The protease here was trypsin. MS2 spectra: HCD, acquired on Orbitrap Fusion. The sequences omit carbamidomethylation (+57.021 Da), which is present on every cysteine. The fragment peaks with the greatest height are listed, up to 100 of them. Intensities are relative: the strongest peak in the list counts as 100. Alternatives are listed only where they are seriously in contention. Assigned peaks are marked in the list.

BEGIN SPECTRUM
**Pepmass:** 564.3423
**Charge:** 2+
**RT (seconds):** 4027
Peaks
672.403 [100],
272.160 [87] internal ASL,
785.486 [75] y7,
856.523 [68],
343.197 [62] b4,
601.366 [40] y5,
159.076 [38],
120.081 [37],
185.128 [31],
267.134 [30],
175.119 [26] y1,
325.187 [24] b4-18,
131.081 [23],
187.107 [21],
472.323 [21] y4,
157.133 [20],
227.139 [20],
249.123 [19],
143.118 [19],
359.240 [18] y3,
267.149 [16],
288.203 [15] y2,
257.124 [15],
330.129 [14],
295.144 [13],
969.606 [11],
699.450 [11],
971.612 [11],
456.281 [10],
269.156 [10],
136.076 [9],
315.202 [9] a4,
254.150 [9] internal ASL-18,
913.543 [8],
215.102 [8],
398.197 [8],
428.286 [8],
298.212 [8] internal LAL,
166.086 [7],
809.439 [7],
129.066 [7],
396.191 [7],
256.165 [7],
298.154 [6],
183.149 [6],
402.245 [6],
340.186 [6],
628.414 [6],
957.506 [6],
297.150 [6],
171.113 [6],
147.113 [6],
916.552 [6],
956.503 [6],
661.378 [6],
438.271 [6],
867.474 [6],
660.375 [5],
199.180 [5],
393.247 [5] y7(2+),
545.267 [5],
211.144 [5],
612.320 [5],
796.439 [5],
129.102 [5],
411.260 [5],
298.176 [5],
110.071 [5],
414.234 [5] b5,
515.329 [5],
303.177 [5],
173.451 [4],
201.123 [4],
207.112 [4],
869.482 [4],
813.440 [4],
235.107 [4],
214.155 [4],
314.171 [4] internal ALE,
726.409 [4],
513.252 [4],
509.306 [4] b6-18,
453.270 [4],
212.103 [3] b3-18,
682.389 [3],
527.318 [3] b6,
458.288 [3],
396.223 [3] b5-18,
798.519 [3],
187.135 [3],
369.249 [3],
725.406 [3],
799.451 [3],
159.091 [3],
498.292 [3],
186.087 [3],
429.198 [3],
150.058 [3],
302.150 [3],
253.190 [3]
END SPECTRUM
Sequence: AASLALEIALR (45%) / AASLAELIALR (25%)
These differ by one swap of neighbours.